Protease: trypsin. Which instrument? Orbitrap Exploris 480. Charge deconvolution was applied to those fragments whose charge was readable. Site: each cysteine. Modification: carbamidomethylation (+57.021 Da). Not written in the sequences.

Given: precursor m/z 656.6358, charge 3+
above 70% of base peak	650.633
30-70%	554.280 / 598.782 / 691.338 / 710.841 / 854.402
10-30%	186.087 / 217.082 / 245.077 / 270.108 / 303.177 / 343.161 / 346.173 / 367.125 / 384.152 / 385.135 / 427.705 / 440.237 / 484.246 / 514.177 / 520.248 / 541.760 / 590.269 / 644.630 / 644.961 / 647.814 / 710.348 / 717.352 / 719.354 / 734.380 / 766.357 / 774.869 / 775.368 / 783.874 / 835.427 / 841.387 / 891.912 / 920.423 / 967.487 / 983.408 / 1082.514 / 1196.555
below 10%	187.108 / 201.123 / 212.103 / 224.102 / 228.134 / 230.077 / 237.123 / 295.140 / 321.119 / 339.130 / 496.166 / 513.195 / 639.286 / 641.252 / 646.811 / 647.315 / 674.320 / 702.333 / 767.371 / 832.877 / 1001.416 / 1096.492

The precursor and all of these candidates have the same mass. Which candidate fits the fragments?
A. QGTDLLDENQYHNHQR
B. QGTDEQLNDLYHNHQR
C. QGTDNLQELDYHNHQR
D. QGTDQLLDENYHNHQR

Option B: QGTDEQLNDLYHNHQR.

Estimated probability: 0.99
Peak identities: 303.177 -> y2, 440.237 -> y3, 554.280 -> y4, 691.338 -> y5, 346.173 -> y5²⁺, 854.402 -> y6, 427.705 -> y6²⁺, 967.487 -> y7, 484.246 -> y7²⁺, 1082.514 -> y8, 541.760 -> y8²⁺, 1196.555 -> y9, 598.782 -> y9²⁺, 719.354 -> y11²⁺, 783.874 -> y12²⁺, 841.387 -> y13²⁺, 891.912 -> y14²⁺, 920.423 -> y15²⁺, 186.087 -> b2, 1001.416 -> b9, 590.269 -> y9-NH3²⁺, 646.811 -> y10-NH3²⁺, 710.348 -> y11-H2O²⁺, 710.841 -> y11-NH3²⁺, 774.869 -> y12-H2O²⁺, 775.368 -> y12-NH3²⁺, 832.877 -> y13-NH3²⁺, 270.108 -> b3-NH3, 384.152 -> b4-H2O, 385.135 -> b4-NH3, 513.195 -> b5-H2O, 514.177 -> b5-NH3, 641.252 -> b6-H2O, 983.408 -> b9-H2O, 1096.492 -> b10-H2O, 650.633 -> parent-H2O³⁺, 217.082 -> TD internal, 228.134 -> LN internal, 230.077 -> ND internal, 245.077 -> DE internal, 343.161 -> LND internal, 647.315 -> y10-NH3²⁺ isotope